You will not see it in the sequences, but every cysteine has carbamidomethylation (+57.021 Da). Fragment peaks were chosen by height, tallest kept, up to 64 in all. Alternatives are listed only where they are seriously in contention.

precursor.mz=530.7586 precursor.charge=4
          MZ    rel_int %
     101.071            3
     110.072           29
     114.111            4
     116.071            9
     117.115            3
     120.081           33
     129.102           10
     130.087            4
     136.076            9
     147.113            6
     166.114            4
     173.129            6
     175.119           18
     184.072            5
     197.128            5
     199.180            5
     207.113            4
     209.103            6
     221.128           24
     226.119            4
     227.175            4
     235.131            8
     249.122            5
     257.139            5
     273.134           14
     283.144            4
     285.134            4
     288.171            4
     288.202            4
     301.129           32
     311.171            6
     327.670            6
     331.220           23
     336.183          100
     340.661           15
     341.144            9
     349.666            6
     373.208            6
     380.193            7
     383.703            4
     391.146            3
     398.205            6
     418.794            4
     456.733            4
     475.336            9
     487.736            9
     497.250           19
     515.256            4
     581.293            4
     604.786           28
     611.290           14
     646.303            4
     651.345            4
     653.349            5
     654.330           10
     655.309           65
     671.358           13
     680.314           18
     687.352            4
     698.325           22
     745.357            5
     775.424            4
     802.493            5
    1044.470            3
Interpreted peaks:
336.183 → y(5)++
655.309 → y(11)++
120.081 → immonium F
301.129 → b(2)
110.072 → immonium H
604.786 → y(10)++
221.128 → internal TF-CO
331.220 → y(2)
698.325 → b(6)
497.250 → b(4)
680.314 → b(6)-H2O
175.119 → y(1)
340.661 → b(6)-H2O++
273.134 → a(2)
611.290 → b(5)
671.358 → y(5)
654.330 → y(5)-NH3
487.736 → y(8)++
136.076 → immonium Y
341.144 → internal DPQ
349.666 → b(6)++
398.205 → internal PVNS
327.670 → y(5)-NH3++
311.171 → internal PVN
249.122 → internal TF
653.349 → y(5)-H2O
197.128 → internal PV
166.114 → y(2)++
646.303 → y(11)-H2O++
226.119 → internal PQ
456.733 → b(8)++
101.071 → immonium Q
391.146 → internal SSTD
1044.470 → y(9)-NH3
ID: HYPVNSITFSSTDPQDRR
Conf.: near certain
Also possible: none
Modified residues: none
Chemical formula: C91H138N28O31
Calculated mass: 2119.0083 Da
Backbone bonds with an ion: 10 of 17
Protein's organism: Homo sapiens
Observed mass: 2119.005 Da

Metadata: The sample was prepared from Homo sapiens. Conditions of this sample: material: kidney tissue; method: LC-MS/MS, Q Exactive HF. The sample was digested using trypsin. Fragmented using HCD.